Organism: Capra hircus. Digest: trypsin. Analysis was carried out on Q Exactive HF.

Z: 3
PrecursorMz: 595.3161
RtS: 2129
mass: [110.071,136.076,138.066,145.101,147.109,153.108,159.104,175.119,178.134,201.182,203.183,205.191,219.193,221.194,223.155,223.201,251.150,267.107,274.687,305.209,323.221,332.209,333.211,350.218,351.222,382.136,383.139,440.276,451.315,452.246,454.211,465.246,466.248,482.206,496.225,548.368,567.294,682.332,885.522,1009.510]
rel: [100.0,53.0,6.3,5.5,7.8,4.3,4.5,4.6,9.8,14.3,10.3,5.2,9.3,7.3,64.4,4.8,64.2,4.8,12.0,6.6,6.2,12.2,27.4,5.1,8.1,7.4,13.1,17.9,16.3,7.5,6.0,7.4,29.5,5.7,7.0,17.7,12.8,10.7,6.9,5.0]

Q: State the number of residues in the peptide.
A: Residues: 9.

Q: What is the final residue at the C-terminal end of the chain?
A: It is lysine (K).

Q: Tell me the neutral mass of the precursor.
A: 1782.926 Da, i.e. (m/z − 1.00728) × 3.

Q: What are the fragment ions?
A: 136.076 (imm. Y), 548.368 (y2), 451.315 (y1), 274.687 (y2++), 682.332 (b3), 452.246 (b1), 305.209 (intact tag), 1009.510 (b6-CH4SO)

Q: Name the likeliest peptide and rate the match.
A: {"[+304.2054]-M[+15.9949]TELYDYPK[+304.2054]": "high, 95%"}

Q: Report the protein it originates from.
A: Prolyl endopeptidase (PREP, A0A452F9B9), residues 84 to 92 (not unique: other genes encoding it, 2).

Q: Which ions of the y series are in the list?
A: y1 and y2.

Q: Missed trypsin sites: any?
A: None.

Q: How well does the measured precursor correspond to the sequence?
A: Calculated m/z: 595.3181; error: -3.3 ppm.